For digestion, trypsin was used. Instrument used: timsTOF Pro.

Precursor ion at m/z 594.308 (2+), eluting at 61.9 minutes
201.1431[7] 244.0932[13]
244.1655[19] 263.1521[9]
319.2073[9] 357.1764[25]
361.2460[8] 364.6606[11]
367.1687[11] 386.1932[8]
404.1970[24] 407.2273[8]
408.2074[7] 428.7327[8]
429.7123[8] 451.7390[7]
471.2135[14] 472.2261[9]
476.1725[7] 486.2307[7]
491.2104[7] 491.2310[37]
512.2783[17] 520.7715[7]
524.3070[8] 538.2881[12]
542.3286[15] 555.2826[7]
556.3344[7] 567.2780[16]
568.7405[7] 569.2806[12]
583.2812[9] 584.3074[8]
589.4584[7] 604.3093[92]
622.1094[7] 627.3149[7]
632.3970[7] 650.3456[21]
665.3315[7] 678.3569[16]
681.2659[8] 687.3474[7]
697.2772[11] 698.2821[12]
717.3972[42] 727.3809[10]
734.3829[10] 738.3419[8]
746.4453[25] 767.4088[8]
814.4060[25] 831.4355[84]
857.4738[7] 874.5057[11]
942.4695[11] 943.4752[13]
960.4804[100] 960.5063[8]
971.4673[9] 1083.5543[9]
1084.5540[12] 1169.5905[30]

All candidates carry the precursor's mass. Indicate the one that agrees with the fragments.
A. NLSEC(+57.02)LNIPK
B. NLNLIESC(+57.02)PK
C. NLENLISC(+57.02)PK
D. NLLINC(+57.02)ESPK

Choice C, NLENLISC(+57.02)PK. Matched b and y ion counts: 2 for A, 4 for B, 10 for C and 2 for D.

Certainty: 99%
Peak labels:
mz,ion
244.1655,y2
404.1970,y3
491.2310,y4
604.3093,y5
717.3972,y6
831.4355,y7
960.4804,y8
357.1764,b3
471.2135,b4
584.3074,b5
814.4060,y7-NH3
942.4695,y8-H2O
472.2261,y8-NH3++
567.2780,b5-NH3
244.0932,int(EN)